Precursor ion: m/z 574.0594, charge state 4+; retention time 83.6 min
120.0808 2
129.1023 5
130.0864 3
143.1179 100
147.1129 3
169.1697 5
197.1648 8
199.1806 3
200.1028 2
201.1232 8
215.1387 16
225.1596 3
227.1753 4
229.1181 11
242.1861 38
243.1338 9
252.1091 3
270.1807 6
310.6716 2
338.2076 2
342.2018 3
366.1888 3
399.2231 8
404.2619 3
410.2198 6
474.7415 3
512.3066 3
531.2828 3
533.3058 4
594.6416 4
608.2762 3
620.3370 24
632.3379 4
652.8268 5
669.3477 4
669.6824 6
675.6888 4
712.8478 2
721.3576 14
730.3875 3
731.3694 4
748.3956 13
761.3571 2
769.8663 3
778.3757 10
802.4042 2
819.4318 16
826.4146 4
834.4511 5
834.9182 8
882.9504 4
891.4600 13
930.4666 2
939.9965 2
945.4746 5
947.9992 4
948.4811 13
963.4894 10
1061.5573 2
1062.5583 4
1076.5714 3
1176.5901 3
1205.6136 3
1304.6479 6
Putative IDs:
* (cam)-IVEILLNHGADIEAQSERTK, probability 0.65
Neutral mass: 2292.208 Da
Assigned peaks: 147.1129 is y1, 404.2619 is y3, 533.3058 is y4, 620.3370 is y5, 310.6716 is y5^2, 748.3956 is y6, 819.4318 is y7, 410.2198 is y7^2, 948.4811 is y8, 474.7415 is y8^2, 1061.5573 is y9, 531.2828 is y9^2, 1176.5901 is y10, 1304.6479 is y12, 652.8268 is y12^2, 721.3576 is y13^2, 778.3757 is y14^2, 834.9182 is y15^2, 891.4600 is y16^2, 594.6416 is y16^3, 947.9992 is y17^2, 632.3379 is y17^3, 270.1807 is b2, 399.2231 is b3, 512.3066 is b4, 945.4746 is b17^2, 129.1023 is y1-18, 130.0864 is y1-17, 730.3875 is y6-18, 731.3694 is y6-17, 366.1888 is y6-17^2, 802.4042 is y7-17, 930.4666 is y8-18, 712.8478 is y13-17^2, 769.8663 is y14-17^2, 882.9504 is y16-17^2, 143.1179 is a1, 242.1861 is a2, 199.1806 is int. IL-28, 200.1028 is int. AQ, 201.1232 is int. VE-28, 215.1387 is int. EI-28, 227.1753 is int. IL, 229.1181 is int. VE, 243.1338 is int. EI, 252.1091 is int. NH, 342.2018 is int. VEI

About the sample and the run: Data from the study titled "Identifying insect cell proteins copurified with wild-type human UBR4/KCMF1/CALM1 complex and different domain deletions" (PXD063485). The sample under study is from Trichoplusia ni. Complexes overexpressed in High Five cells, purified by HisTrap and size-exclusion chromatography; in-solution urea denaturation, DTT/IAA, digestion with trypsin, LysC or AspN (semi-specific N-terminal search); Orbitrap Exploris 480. Sample conditions: strain: High Five cells; material: purified recombinant human UBR4/KCMF1/CALM1 complex with copurified insect proteins; extract: HisTrap affinity and size-exclusion purification. The protein sample was treated with trypsin for digestion. Mass spectrometer Orbitrap Exploris 480, fragmentation HCD.